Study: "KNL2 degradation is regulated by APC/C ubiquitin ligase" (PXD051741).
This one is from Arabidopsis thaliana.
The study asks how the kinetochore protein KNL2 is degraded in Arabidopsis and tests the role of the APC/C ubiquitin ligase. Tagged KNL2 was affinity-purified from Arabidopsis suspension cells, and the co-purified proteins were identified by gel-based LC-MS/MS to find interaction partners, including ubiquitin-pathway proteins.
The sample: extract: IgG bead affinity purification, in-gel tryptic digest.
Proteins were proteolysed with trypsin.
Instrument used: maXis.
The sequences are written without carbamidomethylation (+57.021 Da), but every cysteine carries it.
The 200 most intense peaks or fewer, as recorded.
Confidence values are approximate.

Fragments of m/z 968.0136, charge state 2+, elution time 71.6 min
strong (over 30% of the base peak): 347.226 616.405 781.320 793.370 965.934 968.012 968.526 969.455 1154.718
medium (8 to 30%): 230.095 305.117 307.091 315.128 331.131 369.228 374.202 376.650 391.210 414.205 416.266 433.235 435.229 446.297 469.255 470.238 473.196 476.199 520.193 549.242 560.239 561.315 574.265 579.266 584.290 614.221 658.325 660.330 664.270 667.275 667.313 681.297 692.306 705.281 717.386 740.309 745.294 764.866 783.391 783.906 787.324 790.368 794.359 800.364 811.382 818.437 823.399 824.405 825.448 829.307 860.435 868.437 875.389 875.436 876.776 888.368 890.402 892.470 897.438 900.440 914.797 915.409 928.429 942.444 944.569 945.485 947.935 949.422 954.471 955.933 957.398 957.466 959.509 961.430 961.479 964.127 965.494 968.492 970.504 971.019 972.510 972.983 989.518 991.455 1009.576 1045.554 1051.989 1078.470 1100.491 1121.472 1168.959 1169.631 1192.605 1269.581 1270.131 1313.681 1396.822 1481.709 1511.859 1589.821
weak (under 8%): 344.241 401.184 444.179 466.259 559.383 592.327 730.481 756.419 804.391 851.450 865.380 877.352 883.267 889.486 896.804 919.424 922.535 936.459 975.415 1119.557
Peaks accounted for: y3 at 347.226 | y4 at 446.297 | y5 at 559.383 | y6 at 616.405 | y9 at 944.569 | y11 at 1154.718 | y13 at 1396.822 | y14 at 1511.859 | y14^2+ at 756.419 | b5 at 667.275 | b6 at 781.320 | b8 at 991.455 | b9 at 1078.470 | p-NH3^2+ at 959.509 | p^2+ at 968.012
Candidate sequences:
  EFFDQNPLSQIGLVSIK [secure, 99%]
Molecular formula: C89H139N21O27; Calculated monoisotopic mass: 1934.0149 Da; Mass error: -1.2 ppm; Matched intensity: 17%; Bonds covered: 10 of 16; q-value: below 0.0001; Precursor neutral mass: 1934.013 Da; Order not shown by the fragments: E1-F3, P7-L8, Q10-I11, S15-K17